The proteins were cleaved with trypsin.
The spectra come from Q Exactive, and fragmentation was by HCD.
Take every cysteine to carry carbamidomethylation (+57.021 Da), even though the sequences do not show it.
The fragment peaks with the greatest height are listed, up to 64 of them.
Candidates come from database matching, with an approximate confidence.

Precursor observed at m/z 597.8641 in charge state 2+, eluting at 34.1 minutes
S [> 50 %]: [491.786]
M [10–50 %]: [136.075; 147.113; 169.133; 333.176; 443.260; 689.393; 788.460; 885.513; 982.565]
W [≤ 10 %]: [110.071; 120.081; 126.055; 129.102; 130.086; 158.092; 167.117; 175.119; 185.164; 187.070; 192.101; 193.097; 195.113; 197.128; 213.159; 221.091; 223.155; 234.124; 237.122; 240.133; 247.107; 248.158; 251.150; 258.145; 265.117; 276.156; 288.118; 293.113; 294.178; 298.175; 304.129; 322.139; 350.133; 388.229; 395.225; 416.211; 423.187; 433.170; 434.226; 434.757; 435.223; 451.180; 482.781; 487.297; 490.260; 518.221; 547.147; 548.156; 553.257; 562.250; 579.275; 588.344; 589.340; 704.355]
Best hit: LVPPVTTVAAAR
Estimated confidence: very strong, 99%
Other candidates: none in contention
Chemical formula: C54H95N15O15
Monoisotopic mass: 1193.7132 Da
Explained intensity: 59%
Bond coverage: 8 of 11
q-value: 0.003
Order taken from the database: L1-V2
Peak annotations:
- 158.092: y1-NH3+
- 167.117: internal-PP-CO
- 169.133: internal-VP-CO
- 175.119: y1+
- 185.164: a2+
- 195.113: internal-PP
- 197.128: internal-VP
- 213.159: b2+
- 294.178: internal-VPP
- 298.175: internal-PVT
- 388.229: y4+
- 395.225: internal-PPVT
- 443.260: y9++
- 482.781: y10-H2O++
- 487.297: y5+
- 491.786: y10++
- 588.344: y6+
- 689.393: y7+
- 788.460: y8+
- 885.513: y9+
- 982.565: y10+